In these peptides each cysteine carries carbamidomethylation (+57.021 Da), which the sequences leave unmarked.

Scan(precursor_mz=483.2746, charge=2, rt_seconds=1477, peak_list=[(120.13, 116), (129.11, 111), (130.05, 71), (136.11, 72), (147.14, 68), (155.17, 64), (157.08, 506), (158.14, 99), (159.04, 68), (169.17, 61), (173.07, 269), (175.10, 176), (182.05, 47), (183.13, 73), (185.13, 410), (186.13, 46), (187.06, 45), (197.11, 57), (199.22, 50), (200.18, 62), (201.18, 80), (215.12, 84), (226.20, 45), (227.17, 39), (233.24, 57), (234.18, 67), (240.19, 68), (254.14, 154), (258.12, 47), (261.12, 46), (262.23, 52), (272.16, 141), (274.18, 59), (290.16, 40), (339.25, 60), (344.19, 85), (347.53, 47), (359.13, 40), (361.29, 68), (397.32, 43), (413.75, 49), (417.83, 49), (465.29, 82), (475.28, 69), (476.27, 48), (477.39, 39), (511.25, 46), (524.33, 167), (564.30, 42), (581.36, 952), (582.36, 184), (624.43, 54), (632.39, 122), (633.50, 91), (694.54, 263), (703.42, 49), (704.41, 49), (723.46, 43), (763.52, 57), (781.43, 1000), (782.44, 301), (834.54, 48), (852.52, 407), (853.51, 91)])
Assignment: LASLGYSVR
ID confidence: 99%
Competing matches: none close
PTMs: none
Formula: C43H72N12O13
Error: +0.5 ppm
Intensity explained: 63%
Backbone bonds with an ion: 8 of 8
Protein: Transketolase (tkt, P57195)
Measured neutral mass: 964.535 Da
Order taken from the database: none
Marked peaks: 136.11 = immonium Y, 157.08 = a2, 175.10 = y1, 185.13 = b2, 254.14 = b3-H2O, 272.16 = b3, 274.18 = y2, 344.19 = y3-NH3, 361.29 = y3, 524.33 = y4, 564.30 = y5-NH3, 581.36 = y5, 582.36 = y5 isotope, 694.54 = y6, 781.43 = y7, 782.44 = y7 isotope, 834.54 = y8-H2O, 852.52 = y8, 853.51 = y8 isotope

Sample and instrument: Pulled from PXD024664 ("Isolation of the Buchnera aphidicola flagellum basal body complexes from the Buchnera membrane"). The material is from Buchnera aphidicola str. APS (Acyrthosiphon pisum). The sample: strain: APS (symbiont of Acyrthosiphon pisum); material: Buchnera cells isolated from pea aphids; host: Acyrthosiphon pisum line LSR1, 4th instar. Enzyme used for proteolysis: trypsin. Acquired on Orbitrap Fusion. Low-resolution MS/MS; allow 0.5 m/z on fragment masses.